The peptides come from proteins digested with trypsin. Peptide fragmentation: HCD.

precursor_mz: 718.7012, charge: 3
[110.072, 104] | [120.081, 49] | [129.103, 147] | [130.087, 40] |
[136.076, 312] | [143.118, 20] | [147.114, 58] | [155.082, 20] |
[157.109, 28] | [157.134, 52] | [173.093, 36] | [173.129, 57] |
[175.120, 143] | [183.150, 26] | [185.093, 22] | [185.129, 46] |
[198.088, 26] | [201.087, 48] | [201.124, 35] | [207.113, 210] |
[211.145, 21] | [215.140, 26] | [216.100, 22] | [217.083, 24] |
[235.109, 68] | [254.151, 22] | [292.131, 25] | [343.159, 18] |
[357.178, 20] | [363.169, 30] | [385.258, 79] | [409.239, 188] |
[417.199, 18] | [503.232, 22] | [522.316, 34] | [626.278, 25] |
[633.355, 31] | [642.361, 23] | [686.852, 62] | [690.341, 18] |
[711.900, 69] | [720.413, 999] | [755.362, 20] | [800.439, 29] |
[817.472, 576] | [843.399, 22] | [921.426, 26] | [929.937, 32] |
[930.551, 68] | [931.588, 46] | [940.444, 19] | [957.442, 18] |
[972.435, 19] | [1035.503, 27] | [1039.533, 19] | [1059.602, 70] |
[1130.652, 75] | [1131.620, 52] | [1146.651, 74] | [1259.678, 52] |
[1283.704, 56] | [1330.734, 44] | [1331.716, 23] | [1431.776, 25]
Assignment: AYQSATTTAEAELPPTHPIR
Estimated probability: 0.99
PTMs: none
Calculated mass: 2153.0753 Da
Mass error: +3.0 ppm
Intensity explained: 72%
Backbone bonds with an ion: 13 of 19
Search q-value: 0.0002
Order not shown by the fragments: A1-Y2, S4-T7, P15-T16, P18-I19
Peak identities: y6 720.413, y7 817.472, immonium Y 136.076, a2 207.113, y7 2+ 409.239, y1 175.120, immonium H 110.072, y3 385.258, y10 1130.652, y9 1059.602, y8 930.551, b2 235.109, y11 1259.678, int. AE 201.087, y12 1330.734, int. AT 173.093, y4 522.316, b3 363.169, y7-NH3 800.439, y1-H2O 157.109, int. LP-CO 183.150, int. QS-H2O 198.088, int. YQ 292.131, y13 1431.776, int. QS 216.100, b5-H2O 503.232, int. LP 211.145, int. AT-H2O 155.082